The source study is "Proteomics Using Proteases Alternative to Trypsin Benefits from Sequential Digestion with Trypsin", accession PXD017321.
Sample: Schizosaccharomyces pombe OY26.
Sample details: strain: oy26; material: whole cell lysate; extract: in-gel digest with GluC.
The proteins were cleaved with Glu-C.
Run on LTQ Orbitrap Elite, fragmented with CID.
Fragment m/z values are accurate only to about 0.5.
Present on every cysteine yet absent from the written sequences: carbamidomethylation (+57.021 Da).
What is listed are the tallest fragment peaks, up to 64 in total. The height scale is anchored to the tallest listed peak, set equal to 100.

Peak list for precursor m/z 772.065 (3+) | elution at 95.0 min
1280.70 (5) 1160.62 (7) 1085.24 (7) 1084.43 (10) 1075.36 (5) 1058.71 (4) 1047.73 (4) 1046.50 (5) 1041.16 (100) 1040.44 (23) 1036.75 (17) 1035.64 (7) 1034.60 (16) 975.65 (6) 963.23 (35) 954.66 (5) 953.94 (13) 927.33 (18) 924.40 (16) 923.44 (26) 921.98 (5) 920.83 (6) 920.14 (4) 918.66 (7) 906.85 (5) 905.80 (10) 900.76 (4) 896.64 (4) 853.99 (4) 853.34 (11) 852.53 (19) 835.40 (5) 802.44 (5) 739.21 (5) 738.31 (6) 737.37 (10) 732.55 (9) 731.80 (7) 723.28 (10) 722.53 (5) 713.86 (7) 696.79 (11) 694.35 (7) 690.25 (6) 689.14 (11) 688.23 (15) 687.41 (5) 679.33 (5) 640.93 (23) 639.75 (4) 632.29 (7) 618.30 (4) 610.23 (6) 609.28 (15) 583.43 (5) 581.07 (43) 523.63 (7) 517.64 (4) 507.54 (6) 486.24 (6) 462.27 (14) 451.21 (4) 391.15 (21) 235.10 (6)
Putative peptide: LIHSPIASTNPFLADQFARSE
Estimated confidence: 99%
Modified residues: none; Share of listed intensity explained: 41%; Bonds covered: 11 of 20; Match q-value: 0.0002; Protein match: Protein sip5 (sip5, O74775); Position in protein: 487-507; Taxon: Schizosaccharomyces pombe
Annotation:
1280.70 (5)[y11] 1160.62 (7)[unassigned] 1085.24 (7)[unassigned] 1084.43 (10)[b20²⁺] 1075.36 (5)[unassigned] 1058.71 (4)[unassigned] 1047.73 (4)[unassigned] 1046.50 (5)[unassigned] 1041.16 (100)[unassigned] 1040.44 (23)[b19²⁺] 1036.75 (17)[unassigned] 1035.64 (7)[b10 isotope] 1034.60 (16)[b10] 975.65 (6)[unassigned] 963.23 (35)[unassigned] 954.66 (5)[unassigned] 953.94 (13)[b18-H2O²⁺ or b18-NH3²⁺] 927.33 (18)[b17²⁺] 924.40 (16)[y8 isotope] 923.44 (26)[y8] 921.98 (5)[unassigned] 920.83 (6)[unassigned] 920.14 (4)[unassigned] 918.66 (7)[unassigned] 906.85 (5)[unassigned] 905.80 (10)[unassigned] 900.76 (4)[unassigned] 896.64 (4)[unassigned] 853.99 (4)[unassigned] 853.34 (11)[y7 isotope] 852.53 (19)[y7] 835.40 (5)[y7-NH3] 802.44 (5)[unassigned] 739.21 (5)[unassigned] 738.31 (6)[y6 isotope] 737.37 (10)[y6] 732.55 (9)[b7] 731.80 (7)[unassigned] 723.28 (10)[unassigned] 722.53 (5)[unassigned] 713.86 (7)[unassigned] 696.79 (11)[y19³⁺ or b13²⁺] 694.35 (7)[unassigned] 690.25 (6)[unassigned] 689.14 (11)[unassigned] 688.23 (15)[unassigned] 687.41 (5)[unassigned] 679.33 (5)[unassigned] 640.93 (23)[y11²⁺] 639.75 (4)[unassigned] 632.29 (7)[unassigned] 618.30 (4)[unassigned] 610.23 (6)[y5 isotope] 609.28 (15)[y5] 583.43 (5)[unassigned] 581.07 (43)[unassigned] 523.63 (7)[unassigned] 517.64 (4)[unassigned] 507.54 (6)[unassigned] 486.24 (6)[unassigned] 462.27 (14)[y4] 451.21 (4)[b4] 391.15 (21)[y3] 235.10 (6)[y2]